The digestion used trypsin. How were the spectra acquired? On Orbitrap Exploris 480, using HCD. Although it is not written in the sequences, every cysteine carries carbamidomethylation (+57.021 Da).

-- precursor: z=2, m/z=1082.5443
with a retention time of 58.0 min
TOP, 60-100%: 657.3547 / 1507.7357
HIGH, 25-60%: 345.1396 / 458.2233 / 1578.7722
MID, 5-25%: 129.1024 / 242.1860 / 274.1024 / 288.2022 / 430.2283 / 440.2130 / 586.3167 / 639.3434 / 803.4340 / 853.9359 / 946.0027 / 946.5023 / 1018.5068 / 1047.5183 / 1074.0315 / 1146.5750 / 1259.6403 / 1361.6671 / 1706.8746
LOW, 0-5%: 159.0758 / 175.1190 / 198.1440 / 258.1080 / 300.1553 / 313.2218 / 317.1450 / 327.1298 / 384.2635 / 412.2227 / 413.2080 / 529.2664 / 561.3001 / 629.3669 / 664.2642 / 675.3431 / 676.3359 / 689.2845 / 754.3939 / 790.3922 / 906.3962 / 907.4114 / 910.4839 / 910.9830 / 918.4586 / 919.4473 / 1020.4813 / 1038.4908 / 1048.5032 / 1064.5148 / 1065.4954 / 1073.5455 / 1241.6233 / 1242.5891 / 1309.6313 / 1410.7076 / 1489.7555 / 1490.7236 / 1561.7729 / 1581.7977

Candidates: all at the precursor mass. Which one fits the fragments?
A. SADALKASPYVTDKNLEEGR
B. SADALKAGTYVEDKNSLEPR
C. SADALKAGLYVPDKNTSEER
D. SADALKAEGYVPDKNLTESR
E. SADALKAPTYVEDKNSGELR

E - SADALKAPTYVEDKNSGELR. Looking at matched b and y ions, we get 14 for A, 14 for B, 13 for C, 13 for D and 24 for E.

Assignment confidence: 0.99
Fragment matches: 159.0758: b2 | 175.1190: y1 | 242.1860: int. LK | 258.1080: int. ADA | 274.1024: b3 | 288.2022: y2 | 300.1553: int. DAL | 313.2218: int. ALK | 317.1450: a4 | 327.1298: b4-H2O | 345.1396: b4 | 430.2283: a5 | 440.2130: b5-H2O | 458.2233: b5 | 561.3001: y5 | 586.3167: b6 | 639.3434: b7-H2O | 657.3547: b7 | 675.3431: y6 | 803.4340: y7 | 853.9359: y15²⁺ | 910.4839: y16²⁺ | 910.9830: y16²⁺ M+1 | 918.4586: y8 | 946.0027: y17²⁺ | 946.5023: y17²⁺ M+1 | 1018.5068: b10 | 1047.5183: y9 | 1073.5455: prec-H2O²⁺ | 1074.0315: prec-NH3²⁺ | 1146.5750: y10 | 1309.6313: y11 | 1361.6671: b13 | 1489.7555: b14 | 1490.7236: y13-NH3 | 1507.7357: y13 | 1578.7722: y14 | 1706.8746: y15